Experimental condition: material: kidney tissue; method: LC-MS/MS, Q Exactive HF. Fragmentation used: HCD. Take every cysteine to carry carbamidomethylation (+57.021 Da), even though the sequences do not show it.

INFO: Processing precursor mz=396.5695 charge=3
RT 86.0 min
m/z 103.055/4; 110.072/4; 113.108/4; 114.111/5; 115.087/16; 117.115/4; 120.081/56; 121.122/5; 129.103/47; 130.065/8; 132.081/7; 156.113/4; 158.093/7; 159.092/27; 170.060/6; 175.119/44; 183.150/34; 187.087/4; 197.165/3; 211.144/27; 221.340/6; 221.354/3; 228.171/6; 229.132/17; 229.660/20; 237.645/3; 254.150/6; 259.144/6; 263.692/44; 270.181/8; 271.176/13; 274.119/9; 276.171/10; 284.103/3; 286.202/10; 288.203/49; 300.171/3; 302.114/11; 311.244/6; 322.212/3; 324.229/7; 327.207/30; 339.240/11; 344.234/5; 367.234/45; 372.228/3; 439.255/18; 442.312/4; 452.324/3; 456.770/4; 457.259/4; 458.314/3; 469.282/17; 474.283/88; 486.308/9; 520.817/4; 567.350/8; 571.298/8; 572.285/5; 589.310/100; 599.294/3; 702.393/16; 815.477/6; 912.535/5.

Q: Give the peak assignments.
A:
mz,ion
175.119,y1 +R
288.203,y2 +L
474.283,y3 +W
237.645,y3^2+
589.310,y4 +D
702.393,y5 +L
815.477,y6 +L
912.535,y7 +P
456.770,y7^2+
520.817,y8^2+ +K
276.171,b2 +FK
486.308,b4 +PL
158.093,y1-NH3
271.176,y2-NH3
457.259,y3-NH3
229.132,y3-NH3^2+
571.298,y4-H2O
572.285,y4-NH3
259.144,b2-NH3
469.282,b4-NH3
458.314,a4
183.150,PL-CO internal
211.144,PL internal
274.119,DW-CO internal
300.171,WL internal
302.114,DW internal
324.229,PLL internal
339.240,KPL internal
439.255,PLLD internal
452.324,KPLL internal
120.081,imm. F
159.092,imm. W

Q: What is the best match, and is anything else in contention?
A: FKPLLDWLR
Match confidence: 99%
Other possibilities: none

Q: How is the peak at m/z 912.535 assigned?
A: What appears at m/z 912.535 is y7, namely the last 7 residues (PLLDWLR), charge 1+.

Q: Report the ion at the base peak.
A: You are looking at y4 at m/z 589.310, which corresponds to the last 4 residues (DWLR), charge 1+.

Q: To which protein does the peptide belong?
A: Angiotensin-converting enzyme (ACE, P12821), residues 1201 to 1209.